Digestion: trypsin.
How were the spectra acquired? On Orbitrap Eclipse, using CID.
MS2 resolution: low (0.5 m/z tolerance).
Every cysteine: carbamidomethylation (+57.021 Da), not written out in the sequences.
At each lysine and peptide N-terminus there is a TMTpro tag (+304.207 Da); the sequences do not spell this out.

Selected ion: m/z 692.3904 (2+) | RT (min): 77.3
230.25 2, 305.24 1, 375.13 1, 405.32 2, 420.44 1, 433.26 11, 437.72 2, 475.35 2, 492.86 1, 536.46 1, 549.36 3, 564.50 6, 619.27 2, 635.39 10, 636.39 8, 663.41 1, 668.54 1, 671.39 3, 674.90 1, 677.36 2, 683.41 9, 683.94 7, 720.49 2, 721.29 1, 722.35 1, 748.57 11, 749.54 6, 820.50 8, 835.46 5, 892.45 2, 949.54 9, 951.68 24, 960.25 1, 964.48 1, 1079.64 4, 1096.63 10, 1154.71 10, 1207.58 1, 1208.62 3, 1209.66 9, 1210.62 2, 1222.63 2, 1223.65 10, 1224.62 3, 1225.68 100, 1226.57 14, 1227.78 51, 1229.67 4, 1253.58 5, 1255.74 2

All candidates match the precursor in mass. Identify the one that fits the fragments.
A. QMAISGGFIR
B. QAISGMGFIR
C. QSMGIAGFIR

QMAISGGFIR (A). b and y ions matched to peaks: 14 for A, 6 for B and 6 for C.

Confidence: very high
Marked peaks: y5 (549.36); y6 (636.39); y8 (820.50); y9 (951.68); b1 (433.26); b2 (564.50); b3 (635.39); b4 (748.57); b5 (835.46); b7 (949.54); b8 (1096.63); b9 (1209.66); b8-NH3 (1079.64); a1 (405.32); precursor-H2O++ (683.41); b9 M+1 (1210.62)